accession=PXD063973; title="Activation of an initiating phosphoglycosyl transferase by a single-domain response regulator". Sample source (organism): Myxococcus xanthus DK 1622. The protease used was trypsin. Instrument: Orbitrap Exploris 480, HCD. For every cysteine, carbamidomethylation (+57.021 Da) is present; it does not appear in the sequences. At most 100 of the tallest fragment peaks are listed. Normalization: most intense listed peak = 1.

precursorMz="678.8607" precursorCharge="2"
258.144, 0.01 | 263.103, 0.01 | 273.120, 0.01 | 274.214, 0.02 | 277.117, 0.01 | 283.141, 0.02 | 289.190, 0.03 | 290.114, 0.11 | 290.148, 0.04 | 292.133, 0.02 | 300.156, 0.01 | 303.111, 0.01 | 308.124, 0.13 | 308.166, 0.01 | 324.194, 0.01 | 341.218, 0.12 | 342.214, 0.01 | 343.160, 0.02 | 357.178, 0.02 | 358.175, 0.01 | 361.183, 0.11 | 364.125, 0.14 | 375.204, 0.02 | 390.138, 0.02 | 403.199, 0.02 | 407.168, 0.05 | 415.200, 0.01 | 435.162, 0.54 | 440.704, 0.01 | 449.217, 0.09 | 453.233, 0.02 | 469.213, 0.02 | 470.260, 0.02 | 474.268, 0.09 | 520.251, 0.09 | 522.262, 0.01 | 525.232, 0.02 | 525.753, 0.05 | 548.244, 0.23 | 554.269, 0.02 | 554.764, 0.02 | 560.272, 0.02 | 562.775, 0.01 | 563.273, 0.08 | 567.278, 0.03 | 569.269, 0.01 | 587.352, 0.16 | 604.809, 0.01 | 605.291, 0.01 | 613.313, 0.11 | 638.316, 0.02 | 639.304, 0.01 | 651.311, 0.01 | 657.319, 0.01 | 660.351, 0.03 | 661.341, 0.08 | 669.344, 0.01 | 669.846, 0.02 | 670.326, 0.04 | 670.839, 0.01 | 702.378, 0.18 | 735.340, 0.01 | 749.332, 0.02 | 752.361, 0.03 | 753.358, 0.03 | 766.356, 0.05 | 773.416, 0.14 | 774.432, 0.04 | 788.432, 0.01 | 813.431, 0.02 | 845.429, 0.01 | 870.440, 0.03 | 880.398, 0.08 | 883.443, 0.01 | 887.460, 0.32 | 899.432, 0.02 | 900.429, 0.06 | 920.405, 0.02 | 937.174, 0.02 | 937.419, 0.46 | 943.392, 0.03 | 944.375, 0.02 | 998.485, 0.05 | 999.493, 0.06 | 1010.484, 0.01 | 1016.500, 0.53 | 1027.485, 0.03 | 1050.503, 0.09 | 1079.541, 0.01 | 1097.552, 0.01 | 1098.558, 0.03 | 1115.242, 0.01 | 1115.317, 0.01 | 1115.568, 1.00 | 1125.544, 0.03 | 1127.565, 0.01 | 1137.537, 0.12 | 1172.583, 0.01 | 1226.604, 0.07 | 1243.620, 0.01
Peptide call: LQVENADLLADR (confidence 99%)
Monoisotopic mass: 1355.7045 Da; Error: +1.7 ppm; Matched intensity: 48%; Bond coverage: 10 of 11; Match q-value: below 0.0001; Observed mass: 1355.707 Da; Residues the ladder does not order: D11-R12
Assignments: {"290.148": "y2", "361.183": "y3", "474.268": "y4", "587.352": "y5", "702.378": "y6", "773.416": "y7", "887.460": "y8", "1016.500": "y9", "1115.568": "y10", "1243.620": "y11", "341.218": "b3", "470.260": "b4", "883.443": "b8", "273.120": "y2-NH3", "870.440": "y8-NH3", "998.485": "y9-H2O", "1097.552": "y10-H2O", "1226.604": "y11-NH3", "613.313": "y11-H2O^2", "324.194": "b3-NH3", "453.233": "b4-NH3", "567.278": "b5-NH3", "638.316": "b6-NH3", "752.361": "b7-H2O", "300.156": "ADL internal", "343.160": "VEN internal", "357.178": "QVE internal", "999.493": "y9-H2O 13C"}